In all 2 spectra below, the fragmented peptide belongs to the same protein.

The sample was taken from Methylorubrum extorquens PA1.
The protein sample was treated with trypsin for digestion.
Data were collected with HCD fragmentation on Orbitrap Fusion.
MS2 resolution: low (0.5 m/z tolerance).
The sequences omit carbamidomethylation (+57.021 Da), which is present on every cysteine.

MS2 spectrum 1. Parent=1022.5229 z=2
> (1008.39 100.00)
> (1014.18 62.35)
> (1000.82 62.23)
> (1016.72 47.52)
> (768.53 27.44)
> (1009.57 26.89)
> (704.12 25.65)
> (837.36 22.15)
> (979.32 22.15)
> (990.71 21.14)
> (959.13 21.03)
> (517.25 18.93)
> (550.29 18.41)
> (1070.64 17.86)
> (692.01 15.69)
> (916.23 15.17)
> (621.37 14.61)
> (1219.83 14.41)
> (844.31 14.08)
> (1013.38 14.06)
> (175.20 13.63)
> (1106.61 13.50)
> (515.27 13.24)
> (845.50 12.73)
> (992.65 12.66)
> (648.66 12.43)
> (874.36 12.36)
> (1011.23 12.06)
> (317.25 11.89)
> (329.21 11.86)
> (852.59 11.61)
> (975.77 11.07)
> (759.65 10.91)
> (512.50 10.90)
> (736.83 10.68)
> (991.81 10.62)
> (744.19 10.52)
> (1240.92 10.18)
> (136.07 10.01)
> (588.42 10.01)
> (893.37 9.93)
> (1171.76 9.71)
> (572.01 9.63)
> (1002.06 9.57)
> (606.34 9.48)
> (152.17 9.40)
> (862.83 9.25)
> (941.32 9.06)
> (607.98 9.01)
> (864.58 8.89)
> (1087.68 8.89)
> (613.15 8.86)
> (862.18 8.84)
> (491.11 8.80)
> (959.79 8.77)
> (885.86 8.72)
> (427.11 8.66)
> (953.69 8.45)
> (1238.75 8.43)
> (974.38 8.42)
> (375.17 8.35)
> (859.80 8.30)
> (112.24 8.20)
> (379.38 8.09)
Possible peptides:
1. RYETPPTELPITEAEAAR (confidence 0.99)
Peak identities:
| m/z | ion |
|---|---|
| 136.07 | imm Y |
| 175.20 | y(1)+ |
| 317.25 | y(3)+ |
| 517.25 | y(5)+ |
| 550.29 | b(4)+ |
| 845.50 | b(7)+ |
| 974.38 | b(8)+ |
| 1070.64 | y(10)+ |
| 1087.68 | b(9)+ |

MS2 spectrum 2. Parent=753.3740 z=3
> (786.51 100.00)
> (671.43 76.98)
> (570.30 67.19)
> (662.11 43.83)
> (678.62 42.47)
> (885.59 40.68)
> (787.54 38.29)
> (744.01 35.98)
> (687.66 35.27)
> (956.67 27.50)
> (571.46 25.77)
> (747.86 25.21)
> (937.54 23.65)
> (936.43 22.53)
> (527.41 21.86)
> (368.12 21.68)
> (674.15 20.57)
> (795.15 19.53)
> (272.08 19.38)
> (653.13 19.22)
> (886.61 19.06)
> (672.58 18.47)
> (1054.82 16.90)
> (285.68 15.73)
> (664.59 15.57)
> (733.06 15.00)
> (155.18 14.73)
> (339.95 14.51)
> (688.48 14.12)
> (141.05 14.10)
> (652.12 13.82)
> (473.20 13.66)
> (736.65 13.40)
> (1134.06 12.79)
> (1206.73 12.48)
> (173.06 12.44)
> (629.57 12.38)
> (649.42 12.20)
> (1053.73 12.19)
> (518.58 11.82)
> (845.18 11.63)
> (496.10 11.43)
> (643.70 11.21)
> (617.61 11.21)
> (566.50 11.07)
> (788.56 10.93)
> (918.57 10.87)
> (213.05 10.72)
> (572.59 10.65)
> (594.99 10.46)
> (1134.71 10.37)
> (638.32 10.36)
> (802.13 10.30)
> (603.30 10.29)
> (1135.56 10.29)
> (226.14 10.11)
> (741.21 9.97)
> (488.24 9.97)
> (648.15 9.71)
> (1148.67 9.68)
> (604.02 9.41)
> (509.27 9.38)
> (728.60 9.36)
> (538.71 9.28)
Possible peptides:
1. DDHKPIETPDGPAVDTPGIGAR (confidence 0.99)
Peak identities:
| m/z | ion |
|---|---|
| 213.05 | b(2)-H2O+ |
| 285.68 | y(6)++ |
| 368.12 | b(3)+ |
| 473.20 | y(5)+ |
| 496.10 | b(4)+ |
| 527.41 | y(11)++ |
| 570.30 | y(6)+ |
| 571.46 | y(6)+ isotope |
| 603.30 | b(11)++ |
| 652.12 | b(12)++ |
| 662.11 | y(14)++ |
| 671.43 | y(7)+ |
| 672.58 | y(7)+ isotope |
| 678.62 | b(13)-H2O++ |
| 687.66 | b(13)++ |
| 786.51 | y(8)+ |
| 787.54 | y(8)+ isotope |
| 845.18 | b(16)++ |
| 885.59 | y(9)+ |
| 886.61 | y(9)+ isotope |
| 918.57 | b(8)-H2O+ |
| 936.43 | b(8)+ |
| 956.67 | y(10)+ |
| 1053.73 | y(11)+ |
| 1148.67 | b(10)+ |

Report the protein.
Sulfite reductase [NADPH] hemoprotein beta-component (cysI, A9W4X6).

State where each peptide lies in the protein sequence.
DDHKPIETPDGPAVDTPGIGAR (2-23), RYETPPTELPITEAEAAR (24-41).

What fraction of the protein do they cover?
7% coverage, from 40 of 612 residues.